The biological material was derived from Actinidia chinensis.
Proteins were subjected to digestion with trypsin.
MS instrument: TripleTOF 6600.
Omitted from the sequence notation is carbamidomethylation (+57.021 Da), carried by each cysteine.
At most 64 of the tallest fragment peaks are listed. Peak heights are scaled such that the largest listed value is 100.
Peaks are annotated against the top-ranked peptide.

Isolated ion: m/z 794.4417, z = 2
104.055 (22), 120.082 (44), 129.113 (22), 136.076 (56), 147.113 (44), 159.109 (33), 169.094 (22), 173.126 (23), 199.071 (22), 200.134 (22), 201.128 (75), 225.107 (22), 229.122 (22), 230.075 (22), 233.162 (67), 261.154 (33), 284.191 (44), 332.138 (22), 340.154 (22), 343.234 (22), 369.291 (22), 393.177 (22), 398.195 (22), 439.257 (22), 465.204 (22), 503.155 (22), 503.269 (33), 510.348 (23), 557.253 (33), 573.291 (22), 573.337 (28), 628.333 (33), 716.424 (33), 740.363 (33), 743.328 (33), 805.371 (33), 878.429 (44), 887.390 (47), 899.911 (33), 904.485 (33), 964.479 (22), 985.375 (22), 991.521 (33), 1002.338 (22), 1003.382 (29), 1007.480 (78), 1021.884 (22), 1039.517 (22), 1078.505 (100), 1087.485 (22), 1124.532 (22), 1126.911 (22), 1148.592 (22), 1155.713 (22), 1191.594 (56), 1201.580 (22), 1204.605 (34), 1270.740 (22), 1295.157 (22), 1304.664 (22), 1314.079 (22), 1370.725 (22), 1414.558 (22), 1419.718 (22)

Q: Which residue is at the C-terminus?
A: Lysine (K).

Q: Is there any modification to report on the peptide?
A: No, there is none to report.

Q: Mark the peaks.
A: 104.055 Imm-M, 147.113 y1, 284.191 b3, 573.337 y6, 878.429 y9, 1007.480 y10, 1078.505 y11, 1191.594 y12, 1304.664 y13, 1370.725 b14

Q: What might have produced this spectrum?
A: GLLLLAEMSSAGNLAK 99%

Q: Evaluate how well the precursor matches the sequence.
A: The calculated m/z equals 794.4424; accordingly, the error equals -0.8 ppm.

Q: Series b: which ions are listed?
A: b3 and b14.

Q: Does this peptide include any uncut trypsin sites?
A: The peptide contains none.

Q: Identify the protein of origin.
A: Uridine 5'-monophosphate synthase (CEY00_Acc07790, A0A2R6RD45), residues 359 to 374.